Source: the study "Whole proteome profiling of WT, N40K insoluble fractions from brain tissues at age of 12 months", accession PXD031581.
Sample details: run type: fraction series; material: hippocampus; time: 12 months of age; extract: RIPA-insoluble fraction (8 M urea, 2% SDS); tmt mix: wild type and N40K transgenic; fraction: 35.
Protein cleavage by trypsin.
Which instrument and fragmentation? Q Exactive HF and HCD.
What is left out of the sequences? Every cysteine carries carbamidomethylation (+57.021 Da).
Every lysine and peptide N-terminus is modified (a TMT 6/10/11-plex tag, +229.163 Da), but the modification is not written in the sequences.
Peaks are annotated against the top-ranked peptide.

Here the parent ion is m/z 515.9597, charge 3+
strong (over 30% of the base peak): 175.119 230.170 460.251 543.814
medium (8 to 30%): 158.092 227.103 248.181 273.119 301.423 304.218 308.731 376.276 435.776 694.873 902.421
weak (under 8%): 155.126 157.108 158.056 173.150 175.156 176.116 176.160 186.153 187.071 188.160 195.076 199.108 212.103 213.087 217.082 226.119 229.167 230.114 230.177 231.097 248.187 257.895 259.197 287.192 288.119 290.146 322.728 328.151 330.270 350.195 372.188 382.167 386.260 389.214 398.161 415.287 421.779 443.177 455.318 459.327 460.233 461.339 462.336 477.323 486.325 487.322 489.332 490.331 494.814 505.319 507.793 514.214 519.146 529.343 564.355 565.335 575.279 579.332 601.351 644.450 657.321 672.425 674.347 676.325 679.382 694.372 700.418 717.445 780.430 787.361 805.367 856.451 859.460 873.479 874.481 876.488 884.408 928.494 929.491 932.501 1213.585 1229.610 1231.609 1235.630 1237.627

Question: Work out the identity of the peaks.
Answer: y_1 (175.119), y_2 (290.146), y_3 (389.214), y_4 (460.251), y_5 (575.279), y_6 (676.325), y_7 (805.367), y_8 (902.421), b_1 (287.192), b_2 (644.450), b_2++ (322.728), b_4++ (435.776), b_6++ (543.814), b_7++ (579.332), y_1-H2O (157.108), y_1-NH3 (158.092), y_2-NH3 (273.119), y_3-NH3 (372.188), y_7-H2O (787.361), y_8-H2O (884.408), a_1 (259.197), int DA (187.071), int PE-CO (199.108), int ET-H2O (213.087), int TD (217.082), int PE (227.103), int ET (231.097), int TDA (288.119), int PET (328.151), int PETD (443.177), int KP (455.318), int PETDA (514.214), cleaved tag (230.170)

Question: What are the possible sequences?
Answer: GKPETDAVDR
Est. probability: 0.99

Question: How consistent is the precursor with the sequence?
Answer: Taking 515.9594 as the calculated m/z, the error equals +0.6 ppm.

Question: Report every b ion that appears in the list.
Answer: b1, b2, b4, b6 and b7.